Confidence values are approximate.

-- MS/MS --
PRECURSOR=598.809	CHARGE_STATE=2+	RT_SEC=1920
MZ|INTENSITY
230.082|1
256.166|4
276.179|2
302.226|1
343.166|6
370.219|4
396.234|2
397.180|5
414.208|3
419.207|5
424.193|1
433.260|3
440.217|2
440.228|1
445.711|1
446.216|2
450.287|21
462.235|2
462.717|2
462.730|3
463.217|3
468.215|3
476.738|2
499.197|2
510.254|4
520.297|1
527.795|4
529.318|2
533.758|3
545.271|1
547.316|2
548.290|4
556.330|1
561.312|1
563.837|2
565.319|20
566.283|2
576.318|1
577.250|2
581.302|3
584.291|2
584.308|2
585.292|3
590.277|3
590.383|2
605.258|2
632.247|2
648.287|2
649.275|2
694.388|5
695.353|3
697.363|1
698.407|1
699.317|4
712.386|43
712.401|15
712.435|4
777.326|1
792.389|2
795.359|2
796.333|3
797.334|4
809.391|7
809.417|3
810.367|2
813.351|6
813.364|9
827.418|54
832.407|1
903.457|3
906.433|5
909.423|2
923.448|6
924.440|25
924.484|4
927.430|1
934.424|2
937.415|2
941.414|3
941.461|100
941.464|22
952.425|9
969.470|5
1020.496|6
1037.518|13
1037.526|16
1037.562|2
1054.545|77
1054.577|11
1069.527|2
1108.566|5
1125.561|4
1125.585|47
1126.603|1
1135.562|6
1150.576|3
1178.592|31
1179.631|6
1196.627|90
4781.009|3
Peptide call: AALNDFDRFK (0.99)
PTMs: none; Chemical formula: C54H81N15O16; Calculated monoisotopic mass: 1195.5986 Da; Intensity explained: 62%; Cleavages seen: 8 of 9; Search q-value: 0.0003; Protein match: Large ribosomal subunit protein eL14z (RPL14A, Q9SIM4); Species: Arabidopsis thaliana
Ion assignments: 450.287 y3, 565.319 y4, 712.386 y5, 827.418 y6, 414.208 y6²⁺, 941.461 y7, 1054.545 y8, 1125.561 y9, 256.166 b3, 370.219 b4, 903.457 b8, 433.260 y3-NH3, 547.316 y4-H2O, 548.290 y4-NH3, 694.388 y5-H2O, 695.353 y5-NH3, 809.391 y6-H2O, 923.448 y7-H2O, 924.440 y7-NH3, 462.235 y7-H2O²⁺, 462.717 y7-NH3²⁺, 1037.518 y8-NH3, 1108.566 y9-NH3, 468.215 b5-NH3, 1196.627 parent, 230.082 int(ND), 343.166 int(LND), 419.207 int(FDR), 566.283 int(FDRF)

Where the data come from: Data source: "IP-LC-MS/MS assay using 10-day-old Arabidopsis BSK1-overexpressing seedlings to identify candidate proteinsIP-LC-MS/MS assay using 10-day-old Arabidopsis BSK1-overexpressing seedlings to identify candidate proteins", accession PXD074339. Source organism: Arabidopsis thaliana. The sample: material: seedlings; time: 10 days; extract: anti-GFP immunoprecipitation. Proteins were proteolysed with trypsin. The instrument in this experiment was timsTOF Pro; ions were fragmented by CID.